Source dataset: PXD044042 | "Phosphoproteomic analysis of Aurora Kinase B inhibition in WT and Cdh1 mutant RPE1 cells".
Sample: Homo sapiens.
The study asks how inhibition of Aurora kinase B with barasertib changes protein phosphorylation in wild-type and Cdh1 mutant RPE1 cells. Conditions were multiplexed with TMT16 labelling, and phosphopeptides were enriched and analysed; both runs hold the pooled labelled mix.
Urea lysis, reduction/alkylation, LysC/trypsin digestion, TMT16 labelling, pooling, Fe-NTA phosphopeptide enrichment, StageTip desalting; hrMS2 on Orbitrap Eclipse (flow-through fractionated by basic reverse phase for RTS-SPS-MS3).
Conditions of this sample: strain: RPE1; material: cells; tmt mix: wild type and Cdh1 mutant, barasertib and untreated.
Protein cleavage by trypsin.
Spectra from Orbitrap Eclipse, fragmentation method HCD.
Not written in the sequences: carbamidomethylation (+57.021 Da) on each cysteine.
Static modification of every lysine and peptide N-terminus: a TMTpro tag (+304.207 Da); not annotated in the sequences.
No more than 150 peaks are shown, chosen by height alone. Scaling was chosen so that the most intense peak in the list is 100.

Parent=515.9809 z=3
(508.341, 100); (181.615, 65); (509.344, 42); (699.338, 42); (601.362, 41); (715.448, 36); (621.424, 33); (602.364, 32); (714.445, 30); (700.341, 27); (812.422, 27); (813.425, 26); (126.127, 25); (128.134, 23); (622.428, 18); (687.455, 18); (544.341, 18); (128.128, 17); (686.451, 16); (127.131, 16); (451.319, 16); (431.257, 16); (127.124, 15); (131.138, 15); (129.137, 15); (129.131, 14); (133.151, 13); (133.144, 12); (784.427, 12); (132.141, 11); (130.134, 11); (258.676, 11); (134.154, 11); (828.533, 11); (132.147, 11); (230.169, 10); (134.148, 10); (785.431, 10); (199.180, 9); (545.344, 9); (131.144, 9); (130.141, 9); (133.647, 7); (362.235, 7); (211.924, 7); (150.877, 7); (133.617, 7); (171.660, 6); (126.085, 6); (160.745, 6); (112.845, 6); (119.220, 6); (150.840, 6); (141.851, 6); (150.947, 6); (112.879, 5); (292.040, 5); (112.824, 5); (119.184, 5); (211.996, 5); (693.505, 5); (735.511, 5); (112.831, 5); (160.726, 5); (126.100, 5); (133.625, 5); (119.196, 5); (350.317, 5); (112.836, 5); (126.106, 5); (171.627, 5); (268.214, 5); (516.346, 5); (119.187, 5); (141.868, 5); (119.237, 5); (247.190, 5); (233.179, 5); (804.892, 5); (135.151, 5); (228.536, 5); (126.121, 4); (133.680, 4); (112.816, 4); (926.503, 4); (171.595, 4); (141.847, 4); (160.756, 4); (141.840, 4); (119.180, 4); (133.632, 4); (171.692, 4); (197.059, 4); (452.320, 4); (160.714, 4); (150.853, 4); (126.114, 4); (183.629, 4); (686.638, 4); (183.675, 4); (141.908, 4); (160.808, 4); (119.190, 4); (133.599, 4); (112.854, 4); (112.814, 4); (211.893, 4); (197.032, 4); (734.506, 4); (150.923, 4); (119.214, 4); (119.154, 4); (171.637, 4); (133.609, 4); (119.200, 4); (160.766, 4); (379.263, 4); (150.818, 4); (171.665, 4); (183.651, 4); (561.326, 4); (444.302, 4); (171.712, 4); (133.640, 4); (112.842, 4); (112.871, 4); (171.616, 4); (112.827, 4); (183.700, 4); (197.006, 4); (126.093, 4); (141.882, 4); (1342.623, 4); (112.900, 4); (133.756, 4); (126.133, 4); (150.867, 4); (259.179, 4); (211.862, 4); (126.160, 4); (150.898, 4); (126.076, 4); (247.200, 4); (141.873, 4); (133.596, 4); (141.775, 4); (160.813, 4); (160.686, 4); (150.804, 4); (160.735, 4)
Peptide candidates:
* GS[Phospho]IGLLLGK, very strong
Chemical formula: C55[13C]14H123N12[15N]4O20P
Protein: Angiomotin-like protein 1 (AMOTL1, Q8IY63)
Protein's organism: Homo sapiens
Precursor neutral mass: 1544.921 Da
Identified fragments: {"508.341": "y_2", "509.344": "y_2 isotope", "699.338": "b_4", "601.362": "b_4-H3PO4", "621.424": "y_3", "602.364": "b_4-H3PO4 isotope", "714.445": "b_5-H3PO4", "700.341": "b_4 isotope", "812.422": "b_5", "813.425": "b_5 isotope", "126.127": "tag reporter", "128.134": "tag reporter", "622.428": "y_3 isotope", "544.341": "b_3-H3PO4", "128.128": "tag reporter", "127.131": "tag reporter", "451.319": "y_1", "431.257": "b_2-H3PO4", "127.124": "tag reporter", "131.138": "tag reporter", "129.137": "tag reporter", "129.131": "tag reporter", "133.151": "tag reporter", "133.144": "tag reporter", "784.427": "a_5", "132.141": "tag reporter", "130.134": "tag reporter", "134.154": "tag reporter", "132.147": "tag reporter", "134.148": "tag reporter", "785.431": "a_5 isotope", "545.344": "b_3-H3PO4 isotope", "131.144": "tag reporter", "130.141": "tag reporter", "362.235": "b_1", "135.151": "tag reporter", "126.121": "tag reporter", "452.320": "y_1 isotope", "734.506": "y_4", "126.133": "tag reporter"}